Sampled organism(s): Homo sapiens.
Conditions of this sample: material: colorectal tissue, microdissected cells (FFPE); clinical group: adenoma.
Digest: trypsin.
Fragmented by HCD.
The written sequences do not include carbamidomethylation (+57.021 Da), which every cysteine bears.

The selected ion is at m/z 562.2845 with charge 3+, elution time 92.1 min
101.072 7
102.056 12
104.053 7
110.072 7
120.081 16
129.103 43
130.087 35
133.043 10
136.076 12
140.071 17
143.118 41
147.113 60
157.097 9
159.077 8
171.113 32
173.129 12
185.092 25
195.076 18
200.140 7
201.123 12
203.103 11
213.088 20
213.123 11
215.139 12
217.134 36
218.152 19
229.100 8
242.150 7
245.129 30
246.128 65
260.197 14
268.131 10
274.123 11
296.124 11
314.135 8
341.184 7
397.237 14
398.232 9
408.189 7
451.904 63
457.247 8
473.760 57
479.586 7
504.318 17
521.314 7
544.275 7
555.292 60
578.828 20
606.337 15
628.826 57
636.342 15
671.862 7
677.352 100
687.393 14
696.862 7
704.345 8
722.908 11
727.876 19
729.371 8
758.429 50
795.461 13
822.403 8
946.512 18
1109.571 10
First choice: ETTPFYPRSPYGAAK
Est. probability: 0.99
Chemical formula: C78H113N19O23 | Precursor error: +3.6 ppm | Matched intensity: 57% | Taxon: Homo sapiens | Measured neutral mass: 1683.832 Da
Annotated peaks:
* 677.35 = y12++
* 451.90 = y12+++
* 147.11 = y1
* 555.29 = y10++
* 473.76 = y9++
* 628.83 = y11++
* 129.10 = y1-H2O
* 217.13 = internal PF-CO
* 130.09 = y1-NH3
* 245.13 = internal PF
* 185.09 = internal SP
* 213.09 = b2-H2O
* 218.15 = y2
* 727.88 = y13++
* 946.51 = y9
* 120.08 = immonium F
* 201.12 = y2-NH3
* 102.06 = a1
* 136.08 = immonium Y
* 203.10 = a2
* 1109.57 = y10
* 157.10 = internal SP-CO
* 314.14 = b3-H2O
* 408.19 = internal PFY
* 200.14 = y2-H2O